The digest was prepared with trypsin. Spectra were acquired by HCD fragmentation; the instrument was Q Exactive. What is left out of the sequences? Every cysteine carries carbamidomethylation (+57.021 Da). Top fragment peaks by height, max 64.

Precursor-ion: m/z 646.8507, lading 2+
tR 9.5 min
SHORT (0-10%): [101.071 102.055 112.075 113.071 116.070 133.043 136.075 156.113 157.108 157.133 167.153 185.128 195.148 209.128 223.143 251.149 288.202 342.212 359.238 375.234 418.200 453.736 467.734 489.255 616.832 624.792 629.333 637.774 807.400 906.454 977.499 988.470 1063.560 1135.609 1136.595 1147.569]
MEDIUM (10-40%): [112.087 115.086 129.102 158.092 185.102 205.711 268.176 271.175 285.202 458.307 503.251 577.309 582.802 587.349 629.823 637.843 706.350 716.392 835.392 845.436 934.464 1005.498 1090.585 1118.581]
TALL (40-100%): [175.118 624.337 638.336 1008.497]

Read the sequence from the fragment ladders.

In neutral form, the 2+ precursor at m/z 646.8507 has a mass of 1291.687 Da.

Stepping through the y ions from the C-terminus, beginning from water plus a proton (19.018):
y1 175.118: +156.100 = R
y2 288.202: +113.084 = L/I
y3 359.238: +71.036 = A
y4 458.307: +99.069 = V
y5 587.349: +129.042 = E
y6 716.392: +129.043 = E
y7 845.436: +129.044 = E
y8 1008.497: +163.061 = Y
Remaining mass between the last y ion and MH+: 284.20 = a gap (could be K + R, in either order)

b series, reading in from the N-terminus, initial value a proton (1.007):
b2 285.202: +284.195 = a gap (could be K + R, in either order)
b4 577.309: +292.107 = a gap (could be E + Y, in either order)
b5 706.350: +129.041 = E
b6 835.392: +129.042 = E
b7 934.464: +99.072 = V
b8 1005.498: +71.034 = A
b9 1118.581: +113.083 = L/I
The whole peptide (MH+ - H2O) lies 156.10 above the last b ion, matching R

The steps fix <284.195>YEEEVALR, where a mass stands for residues that they leave open. Mass does not tell L from I, so L stands for either.

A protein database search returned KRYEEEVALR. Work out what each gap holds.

Gap 284.195 -> KR (284.196)
Its calculated mass is 1291.688 Da, and the precursor gives 1291.687.

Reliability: 99%
Labelled peaks: 102.055 immonium E; 112.087 immonium R-NH3; 136.075 immonium Y; 157.108 y(1)-H2O; 157.133 int(AL-CO); 158.092 y(1)-NH3; 175.118 y(1); 185.128 int(AL); 268.176 b(2)-NH3; 271.175 y(2)-NH3; 285.202 b(2); 288.202 y(2); 342.212 y(3)-NH3; 359.238 y(3); 418.200 b(6)²⁺; 458.307 y(4); 467.734 b(7)²⁺; 503.251 b(8)²⁺; 577.309 b(4); 582.802 y(9)²⁺; 587.349 y(5); 637.843 precursor-H2O²⁺; 638.336 precursor-NH3²⁺; 706.350 b(5); 716.392 y(6); 807.400 a(6); 835.392 b(6); 845.436 y(7); 934.464 b(7); 977.499 a(8); 988.470 b(8)-NH3; 1005.498 b(8); 1008.497 y(8); 1090.585 a(9); 1118.581 b(9); 1147.569 y(9)-NH3